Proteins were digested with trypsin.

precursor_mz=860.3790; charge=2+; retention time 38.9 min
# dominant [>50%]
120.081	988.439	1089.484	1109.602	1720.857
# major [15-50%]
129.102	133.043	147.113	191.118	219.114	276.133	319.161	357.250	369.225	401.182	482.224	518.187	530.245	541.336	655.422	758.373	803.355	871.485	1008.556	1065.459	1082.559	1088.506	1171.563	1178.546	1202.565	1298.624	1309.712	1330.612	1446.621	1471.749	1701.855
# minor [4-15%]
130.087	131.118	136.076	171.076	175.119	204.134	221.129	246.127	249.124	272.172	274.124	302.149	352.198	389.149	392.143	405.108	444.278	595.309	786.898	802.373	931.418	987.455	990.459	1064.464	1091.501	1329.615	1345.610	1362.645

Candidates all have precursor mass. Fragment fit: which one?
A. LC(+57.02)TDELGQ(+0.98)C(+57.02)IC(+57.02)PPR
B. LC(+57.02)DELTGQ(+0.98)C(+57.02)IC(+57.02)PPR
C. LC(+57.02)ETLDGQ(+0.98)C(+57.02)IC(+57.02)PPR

The answer is LC(+57.02)DELTGQ(+0.98)C(+57.02)IC(+57.02)PPR, option B. Matched b and y ion counts: 9 for A, 12 for B and 8 for C.

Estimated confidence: probable, 95%
Annotated peaks: 133.043 imm(C(cam)) | 175.119 y1 | 246.127 a2 | 272.172 y2 | 274.124 b2 | 352.198 y3-NH3 | 369.225 y3 | 389.149 b3 | 405.108 int(C(+57.02)DE) | 518.187 b4 | 802.373 y6 | 931.418 y7 | 988.439 y8 | 1089.484 y9 | 1202.565 y10 | 1446.621 y12